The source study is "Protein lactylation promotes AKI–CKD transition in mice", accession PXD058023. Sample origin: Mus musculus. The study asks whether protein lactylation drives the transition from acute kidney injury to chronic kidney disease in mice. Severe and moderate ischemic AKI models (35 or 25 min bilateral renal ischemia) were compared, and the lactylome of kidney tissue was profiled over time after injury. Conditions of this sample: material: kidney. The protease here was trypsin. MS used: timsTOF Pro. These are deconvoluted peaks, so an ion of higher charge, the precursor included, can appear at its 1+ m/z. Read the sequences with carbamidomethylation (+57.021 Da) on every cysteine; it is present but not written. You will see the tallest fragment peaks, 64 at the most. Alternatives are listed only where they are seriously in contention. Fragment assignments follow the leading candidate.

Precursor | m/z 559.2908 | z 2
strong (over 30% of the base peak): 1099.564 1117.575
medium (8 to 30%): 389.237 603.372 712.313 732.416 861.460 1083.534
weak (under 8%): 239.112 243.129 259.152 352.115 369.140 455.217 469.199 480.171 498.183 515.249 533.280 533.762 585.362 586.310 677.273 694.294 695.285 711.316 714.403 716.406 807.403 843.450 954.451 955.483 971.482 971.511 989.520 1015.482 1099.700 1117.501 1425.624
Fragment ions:
389.237	y3+ +IEK
603.372	y4+ +K[+86.0368]
732.416	y5+ +E
861.460	y6+ +E
989.520	y7+ +Q
971.482	b7+
585.362	y4-H2O+
714.403	y5-H2O+
843.450	y6-H2O+
971.511	y7-H2O+
239.112	b2-H2O+
369.140	b3-NH3+
498.183	b4-NH3+
712.313	b5-NH3+
954.451	b7-NH3+
1117.575	precursor+
586.310	internal EEK[+86.0368]I
Hits:
  QQEEK[+86.0368]IEK, 90%
PTMs: hydroxyisobutyrylation on K5
Share of listed intensity explained: 48%
Measured neutral mass: 1116.567 Da
Residues the ladder does not order: I6-E7